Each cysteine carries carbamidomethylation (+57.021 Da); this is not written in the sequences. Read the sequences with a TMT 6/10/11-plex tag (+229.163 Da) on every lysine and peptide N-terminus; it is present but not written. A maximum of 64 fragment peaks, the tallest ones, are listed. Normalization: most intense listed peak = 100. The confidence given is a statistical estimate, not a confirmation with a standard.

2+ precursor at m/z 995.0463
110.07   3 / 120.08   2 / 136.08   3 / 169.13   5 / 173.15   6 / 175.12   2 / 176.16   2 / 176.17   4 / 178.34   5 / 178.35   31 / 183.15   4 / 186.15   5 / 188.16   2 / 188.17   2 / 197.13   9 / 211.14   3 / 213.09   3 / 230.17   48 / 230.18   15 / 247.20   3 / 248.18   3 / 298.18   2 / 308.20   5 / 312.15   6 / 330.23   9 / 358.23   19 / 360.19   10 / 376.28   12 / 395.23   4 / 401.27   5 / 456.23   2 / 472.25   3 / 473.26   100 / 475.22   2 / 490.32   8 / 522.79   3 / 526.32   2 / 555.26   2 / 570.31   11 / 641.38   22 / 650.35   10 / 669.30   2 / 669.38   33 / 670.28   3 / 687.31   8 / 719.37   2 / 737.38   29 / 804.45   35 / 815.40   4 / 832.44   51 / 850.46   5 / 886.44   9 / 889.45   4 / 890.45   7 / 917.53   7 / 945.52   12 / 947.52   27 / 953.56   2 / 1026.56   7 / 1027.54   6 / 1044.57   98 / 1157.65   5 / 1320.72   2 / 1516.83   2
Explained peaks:
* 376.28 = y1
* 490.32 = y2
* 650.35 = y3
* 737.38 = y4
* 850.46 = y5
* 947.52 = y6
* 1044.57 = y7
* 522.79 = y7 2+
* 1157.65 = y8
* 1320.72 = y9
* 1516.83 = y11
* 358.23 = b1
* 473.26 = b2
* 570.31 = b3
* 669.38 = b4
* 832.44 = b5
* 945.52 = b6
* 719.37 = y4-H2O
* 1026.56 = y7-H2O
* 1027.54 = y7-NH3
* 456.23 = b2-NH3
* 330.23 = a1
* 641.38 = a4
* 804.45 = a5
* 917.53 = a6
* 169.13 = internal PV-CO
* 183.15 = internal IP-CO
* 197.13 = internal PV
* 211.14 = internal IP
* 213.09 = internal DP
* 298.18 = internal PIS
* 308.20 = internal IPP
* 312.15 = internal DPV
* 360.19 = internal PVY
* 395.23 = internal PPIS
* 475.22 = internal DPVY
* 555.26 = internal PPISC
* 669.30 = internal PPISCN
* 136.08 = immonium Y
* 230.17 = tag ion
Candidate peptides: {"QDPVYIPPISCNK": "99%"}
Modified residues: only the fixed ones
Intensity explained: 83%
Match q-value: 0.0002
Source protein: Plakophilin-1 (PKP1, Q13835)
Residues: 210-222
Residues the ladder does not order: none

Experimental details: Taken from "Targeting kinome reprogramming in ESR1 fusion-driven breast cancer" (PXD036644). Species in the dataset: Homo sapiens and Mus musculus. The sample: material: patient-derived xenograft tumor; clinical group: ER-positive breast cancer; fraction: 04. Protease used: trypsin. The mass spectrometer used was LTQ Orbitrap, with HCD as the fragmentation method.